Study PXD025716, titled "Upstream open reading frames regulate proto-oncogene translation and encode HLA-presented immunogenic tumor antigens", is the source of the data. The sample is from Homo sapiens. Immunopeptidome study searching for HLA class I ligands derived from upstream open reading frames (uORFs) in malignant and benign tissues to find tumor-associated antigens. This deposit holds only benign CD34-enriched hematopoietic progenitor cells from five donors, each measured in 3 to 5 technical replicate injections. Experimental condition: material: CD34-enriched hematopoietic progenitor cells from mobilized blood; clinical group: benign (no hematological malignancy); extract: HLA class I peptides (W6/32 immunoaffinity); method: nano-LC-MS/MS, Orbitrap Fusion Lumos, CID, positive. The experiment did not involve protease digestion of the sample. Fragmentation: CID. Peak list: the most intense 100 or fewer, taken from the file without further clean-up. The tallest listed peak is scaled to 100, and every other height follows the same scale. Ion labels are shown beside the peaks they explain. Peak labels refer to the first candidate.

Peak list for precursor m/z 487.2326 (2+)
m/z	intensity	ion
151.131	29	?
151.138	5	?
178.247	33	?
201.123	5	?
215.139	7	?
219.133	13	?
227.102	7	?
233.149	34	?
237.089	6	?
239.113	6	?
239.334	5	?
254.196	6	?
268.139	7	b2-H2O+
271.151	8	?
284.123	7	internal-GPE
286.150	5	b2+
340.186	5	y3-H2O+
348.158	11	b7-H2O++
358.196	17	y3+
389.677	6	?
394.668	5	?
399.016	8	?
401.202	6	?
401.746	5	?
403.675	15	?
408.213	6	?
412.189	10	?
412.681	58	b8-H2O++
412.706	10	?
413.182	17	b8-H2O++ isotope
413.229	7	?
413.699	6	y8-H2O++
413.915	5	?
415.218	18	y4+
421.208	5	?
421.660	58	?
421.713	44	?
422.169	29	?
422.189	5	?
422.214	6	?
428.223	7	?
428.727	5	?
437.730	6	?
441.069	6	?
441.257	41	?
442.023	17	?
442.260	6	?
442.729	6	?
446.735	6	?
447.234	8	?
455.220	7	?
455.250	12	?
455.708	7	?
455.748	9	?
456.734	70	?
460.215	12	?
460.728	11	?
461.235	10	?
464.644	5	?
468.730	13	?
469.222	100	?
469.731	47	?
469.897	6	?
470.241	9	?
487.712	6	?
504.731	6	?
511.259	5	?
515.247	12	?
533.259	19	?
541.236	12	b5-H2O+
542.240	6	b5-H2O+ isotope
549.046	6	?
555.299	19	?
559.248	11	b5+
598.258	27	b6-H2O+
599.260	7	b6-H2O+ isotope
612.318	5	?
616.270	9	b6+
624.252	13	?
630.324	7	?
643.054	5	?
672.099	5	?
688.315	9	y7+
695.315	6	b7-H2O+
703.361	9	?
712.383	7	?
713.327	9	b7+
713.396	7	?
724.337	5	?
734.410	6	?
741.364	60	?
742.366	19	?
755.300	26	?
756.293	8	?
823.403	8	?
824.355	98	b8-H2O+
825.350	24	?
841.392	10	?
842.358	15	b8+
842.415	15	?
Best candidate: EREGSGPEL
Conf.: confident, 99%
Mods: none
Chemical formula: C39H64N12O17
Theoretical neutral mass: 972.4512 Da
Matched intensity: 24%
Backbone bonds with an ion: 5 of 8
Observed mass: 972.451 Da
Another precursor seems to contribute: NRAVNGETL (2+, m/z 487.26): y2+ 233.15, b2+ 271.15, b4+ 441.26, y5+ 533.26, b5+ 555.30, b6+ 612.32, y7+ 703.36, b7+ 741.36, b8+ 842.42